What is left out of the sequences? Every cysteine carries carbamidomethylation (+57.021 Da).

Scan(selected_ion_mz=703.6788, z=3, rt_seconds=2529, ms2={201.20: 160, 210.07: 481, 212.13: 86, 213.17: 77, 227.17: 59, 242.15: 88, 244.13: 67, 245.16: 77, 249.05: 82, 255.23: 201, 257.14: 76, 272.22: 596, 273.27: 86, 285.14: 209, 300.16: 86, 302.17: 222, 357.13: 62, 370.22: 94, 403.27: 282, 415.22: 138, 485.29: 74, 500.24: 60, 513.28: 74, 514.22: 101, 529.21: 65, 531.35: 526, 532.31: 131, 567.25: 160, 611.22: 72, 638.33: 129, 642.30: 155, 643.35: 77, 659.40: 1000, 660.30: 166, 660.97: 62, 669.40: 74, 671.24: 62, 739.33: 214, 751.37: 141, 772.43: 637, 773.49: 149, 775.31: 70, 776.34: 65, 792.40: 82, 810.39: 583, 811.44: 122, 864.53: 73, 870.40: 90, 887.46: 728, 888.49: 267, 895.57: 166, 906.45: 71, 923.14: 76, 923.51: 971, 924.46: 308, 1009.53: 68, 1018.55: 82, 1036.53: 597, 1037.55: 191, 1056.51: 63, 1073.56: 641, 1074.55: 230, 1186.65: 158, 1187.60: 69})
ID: TAADDHQALIWDIQQMPR [very high]
Modified residues: none; Chemical formula: C91H141N27O29S; Backbone bonds with an ion: 12 of 17; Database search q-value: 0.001; From protein: DDB1- and CUL4-associated factor 7 (DCAF7, P61962); Organism: Homo sapiens; Specificity: one end was not made by the enzyme; Residues the ladder does not order: T1-A3, D4-H6, P17-R18
Ion assignments: 272.22 (y2); 403.27 (y3); 531.35 (y4); 659.40 (y5); 772.43 (y6); 887.46 (y7); 1073.56 (y8); 1186.65 (y9); 244.13 (b3); 611.22 (b6); 739.33 (b7); 370.22 (b7++); 810.39 (b8); 923.51 (b9); 1036.53 (b10); 669.40 (b12++); 255.23 (y2-NH3); 513.28 (y4-H2O); 514.22 (y4-NH3); 642.30 (y5-NH3); 870.40 (y7-NH3); 1056.51 (y8-NH3); 792.40 (b8-H2O); 906.45 (b9-NH3); 1018.55 (b10-H2O); 532.31 (y4 isotope); 643.35 (y5-NH3 isotope); 660.30 (y5 isotope); 773.49 (y6 isotope); 811.44 (b8 isotope); 888.49 (y7 isotope); 924.46 (b9 isotope); 1037.55 (b10 isotope); 1074.55 (y8 isotope); 1187.60 (y9 isotope)

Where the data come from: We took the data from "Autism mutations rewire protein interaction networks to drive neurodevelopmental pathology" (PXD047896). Sample origin: Homo sapiens. Sample conditions: method: Orbitrap Fusion Lumos, label-free. Proteolysis was carried out with trypsin. Spectra were acquired by HCD fragmentation. Low-resolution MS/MS; allow 0.5 m/z on fragment masses.